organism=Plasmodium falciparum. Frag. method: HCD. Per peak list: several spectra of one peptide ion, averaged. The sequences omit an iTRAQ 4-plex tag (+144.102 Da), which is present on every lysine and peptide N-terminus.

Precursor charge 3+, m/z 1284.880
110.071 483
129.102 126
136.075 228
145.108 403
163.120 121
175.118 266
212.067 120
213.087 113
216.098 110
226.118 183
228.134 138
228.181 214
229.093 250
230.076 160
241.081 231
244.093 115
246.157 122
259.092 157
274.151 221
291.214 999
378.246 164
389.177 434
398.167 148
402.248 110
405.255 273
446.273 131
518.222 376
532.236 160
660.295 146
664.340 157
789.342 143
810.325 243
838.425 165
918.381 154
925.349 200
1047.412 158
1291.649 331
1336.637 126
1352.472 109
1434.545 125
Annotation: immonium Y at 136.08 | cleaved tag at 145.11 | a1 at 246.16 | b1 at 274.15 | y1 at 291.21 | b2 at 389.18 | y2 at 405.26 | b3 at 518.22 | y8++ at 664.34 | b5 at 810.33 | b6 at 925.35 | b10-H2O at 1352.47
Plausible peptides:
#1 EDEYEDNDESFLETEEYEDNEDEKYNK [strong, 90%]
Modifications: only the fixed ones
Elemental formula: C155[13C]9H234N35[15N]3O69
Calculated monoisotopic mass: 3851.6183 Da
Matched intensity: 44%
Order not fixed by the main ion series: Y4-E5, N7-D19, N20-Y25